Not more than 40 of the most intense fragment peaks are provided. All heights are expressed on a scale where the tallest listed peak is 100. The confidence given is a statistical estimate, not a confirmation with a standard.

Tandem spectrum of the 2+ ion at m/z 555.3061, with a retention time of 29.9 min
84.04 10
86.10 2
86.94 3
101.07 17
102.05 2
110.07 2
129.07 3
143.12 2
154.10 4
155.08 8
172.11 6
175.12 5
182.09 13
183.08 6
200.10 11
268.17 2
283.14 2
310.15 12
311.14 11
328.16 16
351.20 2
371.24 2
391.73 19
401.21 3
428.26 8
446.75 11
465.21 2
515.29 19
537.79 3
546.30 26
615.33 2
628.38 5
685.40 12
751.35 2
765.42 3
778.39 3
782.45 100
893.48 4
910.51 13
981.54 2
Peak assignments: y1 +R 175.12, y3 +PV 371.24, y4 +G 428.26, y5 +S 515.29, y6 +L 628.38, y7 +G 685.40, y8 +P 782.45, y8++ 391.73, y9 +Q 910.51, y10 +A 981.54, b2 +QA 200.10, b3 +Q 328.16, y8-NH3 765.42, y9-NH3 893.48, y9-H2O++ 446.75, b2-H2O 182.09, b2-NH3 183.08, b3-H2O 310.15, b3-NH3 311.14, b5-NH3 465.21, a1 101.07, a2 172.11, p-H2O++ 546.30, int. PG 155.08, int. PGL 268.17, int. QPG 283.14, Q-NH3 immonium 84.04, L/I immonium 86.10
Candidate: QAQPGLSGPVR
Match confidence: firm
Other contenders: nothing close
Formula: C47H80N16O15
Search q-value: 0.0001
Precursor neutral mass: 1108.598 Da
Termini: one end was not made by the enzyme

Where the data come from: The sample was prepared from Arabidopsis thaliana. Experimental condition: genotype: DCS3 overexpression (HA tag); treatment: immunoprecipitation bait DCS3 (HA tag). The peptides result from digestion with trypsin. Mass spectrometer: Orbitrap Fusion. Fragmentation method: HCD.